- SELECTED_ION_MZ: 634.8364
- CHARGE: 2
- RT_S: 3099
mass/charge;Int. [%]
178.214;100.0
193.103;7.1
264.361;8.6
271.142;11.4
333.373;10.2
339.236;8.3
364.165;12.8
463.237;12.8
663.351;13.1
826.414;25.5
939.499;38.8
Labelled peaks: y3 +C[+57.0215]GK (364.165), y4 +V (463.237), y6 +SI (663.351), y7 +Y (826.414), y8 +L (939.499)
Best candidate: SK[+114.0429]LYSIVC[+57.0215]GK
Assignment confidence: secure, 99%
Modified residues: a diglycine remnant of ubiquitin on K2 and carbamidomethylation on C8 | Molecular formula: C55H93N15O17S | Calculated mass: 1267.6595 Da | Explained intensity: 41% | Bonds covered: 5 of 9 | Source protein: Tumor necrosis factor receptor superfamily member 1A (TNFRSF1A, P19438) | Precursor neutral mass: 1267.658 Da

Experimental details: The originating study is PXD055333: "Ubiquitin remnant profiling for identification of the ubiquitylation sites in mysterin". The sample originates from Homo sapiens. The sample: strain: HEK293T; material: cells; extract: K-ε-GG ubiquitin remnant peptide enrichment. Proteins were subjected to digestion with trypsin. Mass spectrometer: Orbitrap Fusion Lumos. Fragmentation method: HCD.